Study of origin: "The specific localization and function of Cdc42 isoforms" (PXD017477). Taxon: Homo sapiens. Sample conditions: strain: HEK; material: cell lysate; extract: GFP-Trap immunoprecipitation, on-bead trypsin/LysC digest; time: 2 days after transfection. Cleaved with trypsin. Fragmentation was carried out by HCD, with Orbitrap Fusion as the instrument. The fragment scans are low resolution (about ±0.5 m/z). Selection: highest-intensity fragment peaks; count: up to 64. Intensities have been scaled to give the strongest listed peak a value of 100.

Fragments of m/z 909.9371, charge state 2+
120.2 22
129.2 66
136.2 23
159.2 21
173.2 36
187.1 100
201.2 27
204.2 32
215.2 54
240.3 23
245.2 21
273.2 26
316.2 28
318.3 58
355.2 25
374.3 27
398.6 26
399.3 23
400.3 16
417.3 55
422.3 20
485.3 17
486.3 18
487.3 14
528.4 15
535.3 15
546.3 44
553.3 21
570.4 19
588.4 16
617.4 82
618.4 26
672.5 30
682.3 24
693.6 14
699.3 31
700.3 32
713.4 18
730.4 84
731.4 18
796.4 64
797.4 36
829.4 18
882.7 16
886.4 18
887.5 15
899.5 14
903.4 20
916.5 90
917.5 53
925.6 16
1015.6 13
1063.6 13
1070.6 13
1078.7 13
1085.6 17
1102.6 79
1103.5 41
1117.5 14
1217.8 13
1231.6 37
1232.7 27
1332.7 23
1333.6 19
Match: DVTGNTEWWLAEVNGK
Posterior probability: 99%
Competing matches: none
PTMs: none
Elemental formula: C81H119N21O27
Error: +0.7 ppm
Share of listed intensity explained: 66%
Cleavages seen: 12 of 15
Neutral mass: 1817.860 Da
Order not shown by the fragments: D1-V2, G4-N5, G15-K16
Peak assignments: a2 (187.1) | y8 (916.5) | y7 (730.4) | y6 (617.4) | y9 (1102.6) | y1-H2O (129.2) | y3 (318.3) | y4 (417.3) | b2 (215.2) | y8 iso1 (917.5) | y5 (546.3) | y9 iso1 (1103.5) | y10 (1231.6) | b7-NH3 (700.3) | y2 (204.2) | b7-H2O (699.3) | b3 (316.2) | y10 iso1 (1232.7) | y6 iso1 (618.4) | b4-H2O (355.2) | y11 (1332.7) | y4-H2O (399.3) | imm. W (159.2) | b8 (903.4) | y11 iso1 (1333.6) | b6-H2O (570.4) | b8-NH3 (886.4) | y7-NH3 (713.4) | y7 iso1 (731.4) | y9-NH3 (1085.6) | b6 (588.4) | y5-H2O (528.4) | y8-NH3 (899.5)